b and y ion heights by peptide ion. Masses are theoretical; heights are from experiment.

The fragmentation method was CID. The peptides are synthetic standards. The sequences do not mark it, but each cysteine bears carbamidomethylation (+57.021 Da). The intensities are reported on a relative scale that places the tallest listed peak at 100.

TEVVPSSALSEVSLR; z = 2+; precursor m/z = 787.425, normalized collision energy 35
BEGIN PEAKS
	(231.098 6) "b2"
	(288.203 1) "y2"
	(330.166 21) "b3"
	(375.235 3) "y3"
	(402.235 1) "y7(2+)"
	(429.234 19) "b4"
	(474.303 2) "y4"
	(481.269 1) "y9(2+)"
	(526.287 1) "b5"
	(573.312 15) "y11(2+)"
	(603.346 2) "y5"
	(613.319 1) "b6"
	(622.846 8) "y12(2+)"
	(690.378 7) "y6"
	(700.351 1) "b7"
	(736.901 1) "y14(2+)"
	(771.388 2) "b8"
	(803.462 5) "y7"
	(874.499 4) "y8"
	(884.472 3) "b9"
	(961.531 2) "y9"
	(971.504 1) "b10"
	(1048.563 2) "y10"
	(1100.547 1) "b11"
	(1145.616 100) "y11"
	(1199.615 3) "b12"
	(1244.684 6) "y12"
	(1286.647 1) "b13"
	(1343.753 2) "y13"
	(1399.731 1) "b14"
END PEAKS

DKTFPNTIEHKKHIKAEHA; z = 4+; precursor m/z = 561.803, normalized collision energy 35
BEGIN PEAKS
	(173.092 1) "b3(2+)"
	(178.582 1) "y3(2+)"
	(185.768 1) "y5(3+)"
	(214.100 1) "y4(2+)"
	(223.462 1) "y6(3+)"
	(227.114 6) "y2"
	(244.129 9) "b2"
	(269.149 1) "y7(3+)"
	(278.148 1) "y5(2+)"
	(295.153 1) "b5(2+)"
	(334.690 3) "y6(2+)"
	(345.177 5) "b3"
	(352.174 1) "b6(2+)"
	(354.545 1) "y9(3+)"
	(356.156 1) "y3"
	(395.196 1) "b10(3+)"
	(402.698 2) "b7(2+)"
	(427.194 7) "y4"
	(437.895 4) "b11(3+)"
	(443.246 3) "y11(3+)"
	(459.240 2) "b8(2+)"
	(467.267 6) "y8(2+)"
	(480.593 2) "b12(3+)"
	(492.245 6) "b4"
	(514.623 6) "y13(3+)"
	(526.279 19) "b13(3+)"
	(555.289 3) "y5"
	(589.298 2) "b5"
	(592.291 4) "b10(2+)"
	(599.844 20) "y10(2+)"
	(606.672 4) "b15(3+)"
	(630.351 2) "b16(3+)"
	(656.338 11) "b11(2+)"
	(664.365 33) "y11(2+)"
	(667.694 28) "y17(3+)"
	(668.373 100) "y6"
	(673.365 6) "b17(3+)"
	(703.341 6) "b6"
	(710.392 4) "y18(3+)"
	(719.052 12) "b18(3+)"
	(720.386 10) "b12(2+)"
	(720.907 24) "y12(2+)"
	(771.431 9) "y13(2+)"
	(804.389 5) "b7"
	(805.432 7) "y7"
	(828.452 5) "y14(2+)"
	(845.457 1) "b14(2+)"
	(876.979 43) "y15(2+)"
	(909.505 1) "b15(2+)"
	(917.473 1) "b8"
	(933.526 2) "y8"
	(950.513 1) "y16(2+)"
	(1009.545 1) "b17(2+)"
	(1046.515 2) "b9"
	(1061.621 1) "y9"
	(1183.574 1) "b10"
	(1198.680 1) "y10"
	(1311.669 1) "b11"
	(1327.723 1) "y11"
	(1439.764 1) "b12"
END PEAKS

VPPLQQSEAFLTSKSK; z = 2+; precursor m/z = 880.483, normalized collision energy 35
BEGIN PEAKS
	(294.181 1) "b3"
	(362.240 1) "y3"
	(407.265 3) "b4"
	(441.258 1) "y8(2+)"
	(449.272 3) "y4"
	(535.324 5) "b5"
	(549.295 1) "y10(2+)"
	(550.320 4) "y5"
	(613.325 1) "y11(2+)"
	(663.382 8) "b6"
	(663.404 8) "y6"
	(677.354 2) "y12(2+)"
	(733.896 3) "y13(2+)"
	(750.414 2) "b7"
	(782.422 23) "y14(2+)"
	(807.430 5) "b15(2+)"
	(810.472 4) "y7"
	(830.949 100) "y15(2+)"
	(950.494 2) "b9"
	(1010.552 2) "y9"
	(1097.563 11) "b10"
	(1097.584 11) "y10"
	(1210.647 5) "b11"
	(1225.642 7) "y11"
	(1311.694 2) "b12"
	(1353.701 6) "y12"
	(1398.726 1) "b13"
	(1466.785 2) "y13"
	(1526.821 2) "b14"
	(1563.838 28) "y14"
	(1613.853 4) "b15"
END PEAKS

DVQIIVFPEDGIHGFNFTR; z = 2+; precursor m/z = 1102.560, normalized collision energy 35
BEGIN PEAKS
	(343.161 5) "b3"
	(423.235 1) "y3"
	(456.245 15) "b4"
	(524.770 1) "y9(2+)"
	(537.278 2) "y4"
	(569.329 19) "b5"
	(668.398 18) "b6"
	(684.346 3) "y5"
	(695.331 3) "y12(2+)"
	(741.368 11) "y6"
	(815.466 13) "b7"
	(818.399 8) "y14(2+)"
	(834.425 1) "b15(2+)"
	(874.941 6) "y15(2+)"
	(878.427 14) "y7"
	(912.519 1) "b8"
	(991.511 2) "y8"
	(995.513 5) "y17(2+)"
	(1015.505 1) "b18(2+)"
	(1041.562 1) "b9"
	(1048.532 30) "y9"
	(1156.589 1) "b10"
	(1163.559 8) "y10"
	(1213.610 1) "b11"
	(1292.602 1) "y11"
	(1326.694 2) "b12"
	(1389.655 100) "y12"
	(1463.753 5) "b13"
	(1520.774 3) "b14"
	(1536.723 62) "y13"
	(1635.791 31) "y14"
	(1667.843 3) "b15"
	(1748.875 7) "y15"
	(1861.960 1) "y16"
END PEAKS

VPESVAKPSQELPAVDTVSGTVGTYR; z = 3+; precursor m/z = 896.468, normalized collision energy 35
BEGIN PEAKS
	(298.164 1) "y5(2+)"
	(326.171 1) "b3"
	(338.182 4) "y2"
	(356.205 1) "b7(2+)"
	(377.198 1) "y7(2+)"
	(404.732 1) "b8(2+)"
	(413.203 3) "b4"
	(439.230 8) "y3"
	(448.248 1) "b9(2+)"
	(470.248 1) "y9(2+)"
	(496.251 24) "y4"
	(512.271 4) "b5"
	(512.277 4) "b10(2+)"
	(576.798 2) "b11(2+)"
	(578.286 1) "y11(2+)"
	(583.309 13) "b6"
	(595.320 12) "y5"
	(627.820 1) "y12(2+)"
	(633.340 19) "b12(2+)"
	(681.867 7) "b13(2+)"
	(696.367 13) "y6"
	(711.865 41) "y14(2+)"
	(717.385 15) "b14(2+)"
	(753.389 66) "y7"
	(766.920 27) "b15(2+)"
	(768.407 8) "y15(2+)"
	(808.456 1) "b8"
	(824.433 28) "b16(2+)"
	(832.928 2) "y16(2+)"
	(840.421 100) "y8"
	(874.957 30) "b17(2+)"
	(896.957 1) "y17(2+)"
	(939.489 17) "y9"
	(940.473 9) "y18(2+)"
	(989.000 8) "y19(2+)"
	(996.518 8) "b20(2+)"
	(1023.547 4) "b10"
	(1040.537 14) "y10"
	(1053.047 3) "y20(2+)"
	(1088.566 12) "y21(2+)"
	(1138.100 14) "y22(2+)"
	(1152.589 4) "b11"
	(1155.564 29) "y11"
	(1254.632 8) "y12"
	(1257.142 3) "b25(2+)"
	(1265.674 45) "b12"
	(1294.664 2) "y25(2+)"
	(1325.670 2) "y13"
	(1362.726 1) "b13"
	(1422.722 25) "y14"
	(1433.763 3) "b14"
	(1532.832 2) "b15"
	(1535.806 1) "y15"
	(1647.859 1) "b16"
	(1664.849 1) "y16"
	(1748.906 1) "b17"
	(1847.975 1) "b18"
	(1879.940 1) "y18"
	(1976.992 1) "y19"
END PEAKS

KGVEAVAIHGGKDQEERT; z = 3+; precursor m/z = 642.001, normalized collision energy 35
BEGIN PEAKS
	(186.124 1) "b2"
	(203.108 1) "y3(2+)"
	(243.140 1) "b5(2+)"
	(276.167 4) "y2"
	(285.192 2) "b3"
	(328.192 1) "b7(2+)"
	(389.172 1) "y6(2+)"
	(405.209 17) "y3"
	(414.235 2) "b4"
	(453.220 8) "y7(2+)"
	(453.264 8) "b9(2+)"
	(481.731 5) "y8(2+)"
	(481.775 5) "b10(2+)"
	(485.272 3) "b5"
	(510.241 21) "y9(2+)"
	(510.285 21) "b11(2+)"
	(534.252 3) "y4"
	(574.333 11) "b12(2+)"
	(578.771 27) "y10(2+)"
	(584.340 6) "b6"
	(631.846 7) "b13(2+)"
	(635.313 1) "y11(2+)"
	(655.377 4) "b7"
	(662.310 17) "y5"
	(670.831 11) "y12(2+)"
	(695.875 2) "b14(2+)"
	(720.365 14) "y13(2+)"
	(755.884 23) "y14(2+)"
	(760.397 22) "b15(2+)"
	(768.461 16) "b8"
	(777.337 18) "y6"
	(820.405 27) "y15(2+)"
	(824.918 6) "b16(2+)"
	(869.940 17) "y16(2+)"
	(898.450 100) "y17(2+)"
	(905.432 10) "y7"
	(905.520 10) "b9"
	(962.454 9) "y8"
	(962.542 9) "b10"
	(1019.475 22) "y9"
	(1019.563 22) "b11"
	(1147.658 1) "b12"
	(1156.534 8) "y10"
	(1262.685 1) "b13"
	(1269.618 2) "y11"
	(1340.655 1) "y12"
	(1439.724 1) "y13"
	(1510.761 1) "y14"
END PEAKS

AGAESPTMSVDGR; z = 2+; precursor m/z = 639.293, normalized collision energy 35
BEGIN PEAKS
	(200.103 3) "b3"
	(232.140 7) "y2"
	(329.146 10) "b4"
	(332.658 1) "y6(2+)"
	(347.167 13) "y3"
	(383.182 1) "y7(2+)"
	(416.178 16) "b5"
	(431.708 10) "y8(2+)"
	(446.236 9) "y4"
	(475.224 9) "y9(2+)"
	(513.230 2) "b6"
	(533.268 23) "y5"
	(539.745 7) "y10(2+)"
	(575.264 11) "y11(2+)"
	(603.775 7) "y12(2+)"
	(614.278 6) "b7"
	(664.308 10) "y6"
	(745.319 11) "b8"
	(765.356 12) "y7"
	(832.351 5) "b9"
	(862.409 100) "y8"
	(931.419 9) "b10"
	(949.441 52) "y9"
	(1046.446 6) "b11"
	(1078.483 7) "y10"
	(1103.467 2) "b12"
	(1149.521 2) "y11"
	(1206.542 1) "y12"
END PEAKS

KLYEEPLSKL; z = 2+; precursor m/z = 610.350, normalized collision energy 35
BEGIN PEAKS
	(242.186 11) "b2"
	(260.197 16) "y2"
	(279.186 1) "y5(2+)"
	(332.171 1) "b5(2+)"
	(347.229 19) "y3"
	(380.697 1) "b6(2+)"
	(405.250 8) "b3"
	(408.229 6) "y7(2+)"
	(437.239 1) "b7(2+)"
	(460.313 2) "y4"
	(480.755 4) "b8(2+)"
	(489.761 3) "y8(2+)"
	(534.292 15) "b4"
	(544.803 7) "b9(2+)"
	(546.303 9) "y9(2+)"
	(557.366 72) "y5"
	(663.335 46) "b5"
	(686.408 20) "y6"
	(760.388 3) "b6"
	(815.451 23) "y7"
	(873.472 81) "b7"
	(960.504 100) "b8"
	(978.514 92) "y8"
	(1088.599 12) "b9"
	(1091.598 69) "y9"
END PEAKS

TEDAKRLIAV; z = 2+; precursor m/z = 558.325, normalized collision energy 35
BEGIN PEAKS
	(189.123 6) "y2"
	(231.098 27) "b2"
	(273.132 1) "b5(2+)"
	(286.200 1) "y5(2+)"
	(302.207 2) "y3"
	(346.124 24) "b3"
	(350.247 2) "y6(2+)"
	(351.182 1) "b6(2+)"
	(385.766 28) "y7(2+)"
	(407.725 7) "b7(2+)"
	(415.292 2) "y4"
	(417.162 8) "b4"
	(443.279 100) "y8(2+)"
	(464.267 72) "b8(2+)"
	(499.785 55) "b9(2+)"
	(507.801 12) "y9(2+)"
	(545.257 1) "b5"
	(571.393 23) "y5"
	(699.488 19) "y6"
	(701.358 7) "b6"
	(770.525 27) "y7"
	(814.442 10) "b7"
	(885.552 40) "y8"
	(927.526 18) "b8"
	(998.563 2) "b9"
	(1014.594 1) "y9"
END PEAKS

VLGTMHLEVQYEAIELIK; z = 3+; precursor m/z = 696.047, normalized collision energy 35
BEGIN PEAKS
	(213.160 7) "b2"
	(260.197 8) "y2"
	(270.181 3) "b3"
	(308.207 2) "y5(2+)"
	(373.281 10) "y3"
	(376.710 1) "b7(2+)"
	(408.247 3) "y7(2+)"
	(441.231 10) "b8(2+)"
	(489.779 43) "y8(2+)"
	(490.765 18) "b9(2+)"
	(502.269 35) "b5"
	(502.324 35) "y4"
	(553.808 38) "y9(2+)"
	(554.795 100) "b10(2+)"
	(603.342 29) "y10(2+)"
	(615.408 53) "y5"
	(636.326 73) "b11(2+)"
	(639.328 17) "b6"
	(667.864 80) "y11(2+)"
	(686.445 89) "y6"
	(700.848 3) "b12(2+)"
	(724.406 7) "y12(2+)"
	(736.366 54) "b13(2+)"
	(752.412 6) "b7"
	(792.908 44) "b14(2+)"
	(792.935 44) "y13(2+)"
	(815.487 59) "y7"
	(857.429 38) "b15(2+)"
	(858.455 11) "y14(2+)"
	(881.455 40) "b8"
	(908.979 6) "y15(2+)"
	(978.551 90) "y8"
	(980.523 40) "b9"
	(1106.609 16) "y9"
	(1108.582 33) "b10"
	(1205.678 3) "y10"
	(1271.645 5) "b11"
	(1400.688 1) "b12"
END PEAKS

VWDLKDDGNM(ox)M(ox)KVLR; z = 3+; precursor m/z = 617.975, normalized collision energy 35
BEGIN PEAKS
	(175.119 2) "y1"
	(258.187 7) "y4(2+)"
	(286.155 15) "b2"
	(288.203 6) "y2"
	(379.198 2) "b6(2+)"
	(387.271 5) "y3"
	(401.182 18) "b3"
	(405.222 3) "y6(2+)"
	(436.711 3) "b7(2+)"
	(462.244 3) "y7(2+)"
	(465.222 1) "b8(2+)"
	(490.754 41) "y8(2+)"
	(514.266 5) "b4"
	(515.366 6) "y4"
	(548.268 19) "y9(2+)"
	(595.761 16) "b10(2+)"
	(605.781 26) "y10(2+)"
	(642.361 2) "b5"
	(662.402 3) "y5"
	(669.829 14) "y11(2+)"
	(726.371 18) "y12(2+)"
	(733.326 3) "b12(2+)"
	(757.388 11) "b6"
	(782.860 3) "b13(2+)"
	(783.884 100) "y13(2+)"
	(809.437 3) "y6"
	(839.402 8) "b14(2+)"
	(872.415 16) "b7"
	(876.924 22) "y14(2+)"
	(923.480 1) "y7"
	(929.436 1) "b8"
	(980.502 2) "y8"
	(1043.479 2) "b9"
	(1095.529 2) "y9"
	(1210.555 1) "y10"
	(1337.550 1) "b11"
	(1338.650 1) "y11"
	(1451.734 1) "y12"
END PEAKS

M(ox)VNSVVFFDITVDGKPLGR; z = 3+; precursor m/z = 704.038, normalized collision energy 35
BEGIN PEAKS
	(232.140 1) "y2"
	(247.111 5) "b2"
	(285.690 1) "y5(2+)"
	(314.200 1) "y6(2+)"
	(345.224 1) "y3"
	(361.154 5) "b3"
	(421.248 1) "y8(2+)"
	(442.277 6) "y4"
	(448.186 3) "b4"
	(471.772 5) "y9(2+)"
	(528.314 3) "y10(2+)"
	(547.254 5) "b5"
	(570.372 3) "y5"
	(585.828 4) "y11(2+)"
	(627.394 10) "y6"
	(646.323 8) "b6"
	(659.362 16) "y12(2+)"
	(732.896 19) "y13(2+)"
	(742.421 5) "y7"
	(782.430 75) "y14(2+)"
	(793.391 5) "b7"
	(831.964 20) "y15(2+)"
	(834.919 4) "b15(2+)"
	(841.489 5) "y8"
	(875.480 35) "y16(2+)"
	(883.445 4) "b16(2+)"
	(932.502 100) "y17(2+)"
	(940.460 3) "b8"
	(942.537 9) "y9"
	(968.498 3) "b18(2+)"
	(982.036 12) "y18(2+)"
	(1055.487 2) "b9"
	(1055.621 2) "y10"
	(1168.571 1) "b10"
	(1170.648 1) "y11"
	(1269.618 1) "b11"
	(1317.716 1) "y12"
	(1368.687 1) "b12"
	(1464.785 1) "y13"
	(1483.714 1) "b13"
END PEAKS

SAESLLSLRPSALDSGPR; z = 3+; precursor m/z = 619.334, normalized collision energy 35
BEGIN PEAKS
	(266.130 1) "y5(2+)"
	(272.172 1) "y2"
	(288.119 3) "b3"
	(329.193 2) "y3"
	(358.190 1) "y7(2+)"
	(375.151 2) "b4"
	(416.225 6) "y4"
	(450.233 18) "y9(2+)"
	(479.272 100) "b9(2+)"
	(488.235 12) "b5"
	(528.283 35) "y10(2+)"
	(531.252 3) "y5"
	(571.314 1) "b11(2+)"
	(584.825 24) "y11(2+)"
	(601.319 15) "b6"
	(606.833 1) "b12(2+)"
	(628.341 63) "y12(2+)"
	(644.336 3) "y6"
	(663.375 3) "b13(2+)"
	(684.883 99) "y13(2+)"
	(688.351 6) "b7"
	(715.373 1) "y7"
	(720.888 2) "b14(2+)"
	(741.425 14) "y14(2+)"
	(764.404 1) "b15(2+)"
	(784.941 36) "y15(2+)"
	(792.915 1) "b16(2+)"
	(801.435 4) "b8"
	(802.405 3) "y8"
	(841.441 1) "b17(2+)"
	(849.463 44) "y16(2+)"
	(884.981 1) "y17(2+)"
	(899.458 79) "y9"
	(957.536 8) "b9"
	(1141.621 1) "b11"
	(1212.658 1) "b12"
END PEAKS

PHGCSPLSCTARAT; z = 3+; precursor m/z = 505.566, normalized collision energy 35
BEGIN PEAKS
	(146.574 1) "b3(2+)"
	(174.106 1) "y3(2+)"
	(191.103 3) "y2"
	(235.119 5) "b2"
	(260.148 4) "y5(2+)"
	(270.105 1) "b5(2+)"
	(292.140 1) "b3"
	(318.632 45) "b6(2+)"
	(340.163 26) "y6(2+)"
	(347.204 14) "y3"
	(375.174 52) "b7(2+)"
	(383.679 56) "y7(2+)"
	(418.241 100) "y4"
	(418.690 100) "b8(2+)"
	(440.221 3) "y8(2+)"
	(452.171 6) "b4"
	(488.748 17) "y9(2+)"
	(498.705 9) "b9(2+)"
	(519.289 51) "y5"
	(532.264 3) "y10(2+)"
	(539.203 11) "b5"
	(549.229 32) "b10(2+)"
	(584.747 12) "b11(2+)"
	(612.279 2) "y11(2+)"
	(636.256 3) "b6"
	(640.790 2) "y12(2+)"
	(662.798 32) "b12(2+)"
	(679.319 38) "y6"
	(698.316 53) "b13(2+)"
	(709.319 1) "y13(2+)"
	(749.340 46) "b7"
	(766.351 46) "y7"
	(836.372 11) "b8"
	(879.435 1) "y8"
	(976.488 1) "y9"
	(996.403 2) "b9"
END PEAKS